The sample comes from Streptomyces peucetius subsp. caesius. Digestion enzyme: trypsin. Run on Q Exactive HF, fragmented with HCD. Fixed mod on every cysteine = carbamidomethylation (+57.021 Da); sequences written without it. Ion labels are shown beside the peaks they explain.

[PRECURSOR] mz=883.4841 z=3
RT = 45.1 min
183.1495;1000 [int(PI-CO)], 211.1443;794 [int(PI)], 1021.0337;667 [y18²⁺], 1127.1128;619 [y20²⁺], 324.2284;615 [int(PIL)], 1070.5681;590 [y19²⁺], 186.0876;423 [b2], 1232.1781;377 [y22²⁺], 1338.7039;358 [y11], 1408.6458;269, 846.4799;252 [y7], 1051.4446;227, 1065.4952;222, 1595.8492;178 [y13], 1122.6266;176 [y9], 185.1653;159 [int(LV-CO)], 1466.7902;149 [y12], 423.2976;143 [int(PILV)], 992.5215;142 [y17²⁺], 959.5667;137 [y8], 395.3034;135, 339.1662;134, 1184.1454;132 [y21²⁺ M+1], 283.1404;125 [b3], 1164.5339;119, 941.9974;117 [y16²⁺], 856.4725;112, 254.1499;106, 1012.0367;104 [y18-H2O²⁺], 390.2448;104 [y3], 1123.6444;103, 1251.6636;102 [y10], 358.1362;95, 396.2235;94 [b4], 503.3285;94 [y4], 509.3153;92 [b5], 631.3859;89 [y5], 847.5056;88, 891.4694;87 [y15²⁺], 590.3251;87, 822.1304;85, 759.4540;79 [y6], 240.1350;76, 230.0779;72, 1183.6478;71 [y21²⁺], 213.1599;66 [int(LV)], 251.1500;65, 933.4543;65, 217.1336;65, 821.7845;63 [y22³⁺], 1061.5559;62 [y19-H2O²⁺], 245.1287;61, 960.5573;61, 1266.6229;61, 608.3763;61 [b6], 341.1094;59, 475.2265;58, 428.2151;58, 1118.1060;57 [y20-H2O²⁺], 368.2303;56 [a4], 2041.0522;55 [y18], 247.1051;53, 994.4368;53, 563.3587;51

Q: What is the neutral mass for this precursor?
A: With 1.00728 as the proton mass, (m/z − 1.00728) × 3 = 2647.430 Da.

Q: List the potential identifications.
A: GQPILVGTTSVEKSEYLSQQLSKR
How sure: high, 99%
Likely interfering peptide: NDQPFLGFENENGER/2 at m/z 883.39, with b2 230.0779, b3 358.1362, y4 475.2265, y9 1051.4446, y10 1164.5339, y12 1408.6458